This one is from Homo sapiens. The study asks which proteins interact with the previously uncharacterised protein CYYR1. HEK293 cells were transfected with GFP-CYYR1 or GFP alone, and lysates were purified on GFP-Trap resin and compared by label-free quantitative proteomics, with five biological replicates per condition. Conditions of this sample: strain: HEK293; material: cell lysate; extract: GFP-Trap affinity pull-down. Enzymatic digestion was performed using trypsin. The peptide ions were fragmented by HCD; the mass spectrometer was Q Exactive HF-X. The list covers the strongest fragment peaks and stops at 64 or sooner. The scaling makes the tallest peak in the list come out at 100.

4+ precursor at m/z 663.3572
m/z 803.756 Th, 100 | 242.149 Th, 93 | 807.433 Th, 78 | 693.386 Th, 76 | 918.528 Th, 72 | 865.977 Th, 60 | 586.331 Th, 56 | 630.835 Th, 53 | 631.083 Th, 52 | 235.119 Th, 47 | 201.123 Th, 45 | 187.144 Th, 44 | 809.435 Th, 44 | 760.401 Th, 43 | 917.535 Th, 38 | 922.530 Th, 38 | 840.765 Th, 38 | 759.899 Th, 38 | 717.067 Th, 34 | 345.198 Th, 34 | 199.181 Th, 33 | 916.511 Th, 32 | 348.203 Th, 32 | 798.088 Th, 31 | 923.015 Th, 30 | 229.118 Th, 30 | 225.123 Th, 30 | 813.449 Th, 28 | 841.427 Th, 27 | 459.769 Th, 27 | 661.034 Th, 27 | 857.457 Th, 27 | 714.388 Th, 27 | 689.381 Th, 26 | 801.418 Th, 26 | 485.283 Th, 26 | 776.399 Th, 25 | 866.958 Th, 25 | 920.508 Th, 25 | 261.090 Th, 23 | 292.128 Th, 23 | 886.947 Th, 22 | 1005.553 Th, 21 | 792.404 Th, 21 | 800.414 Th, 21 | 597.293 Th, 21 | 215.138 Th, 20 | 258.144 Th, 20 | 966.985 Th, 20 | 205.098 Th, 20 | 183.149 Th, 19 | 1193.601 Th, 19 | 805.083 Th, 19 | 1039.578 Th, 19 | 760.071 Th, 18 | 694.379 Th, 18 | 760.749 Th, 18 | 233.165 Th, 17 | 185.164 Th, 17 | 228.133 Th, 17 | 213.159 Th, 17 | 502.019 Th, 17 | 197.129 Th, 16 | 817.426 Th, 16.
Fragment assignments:
- y5, 689.381
- y5^2, 345.198
- y13^2, 759.899
- y14^2 +V, 809.435
- y15^2 +I, 865.977
- y16^2 +I, 922.530
- y17^3 +H, 661.034
- y18^2 +P, 1039.578
- y18^3, 693.386
- y19^3 +A, 717.067
- y20^3 +E, 760.071
- y21^3 +M, 803.756
- b2 +LQ, 242.149
- b13^2, 694.379
- y15-NH3^2, 857.457
- b2-NH3, 225.123
- int(VGT), 258.144
- int(PHI), 348.203
- y20^3 M+1, 760.401
Potential peptides:
1) LQMEAPHIIVGTPGRVFDMLNRR [almost certain]
Precursor mass error: +0.0 ppm
Explained intensity: 37%
Backbone bonds with an ion: 11 of 22
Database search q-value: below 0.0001
Taxon: Homo sapiens
Observed mass: 2649.400 Da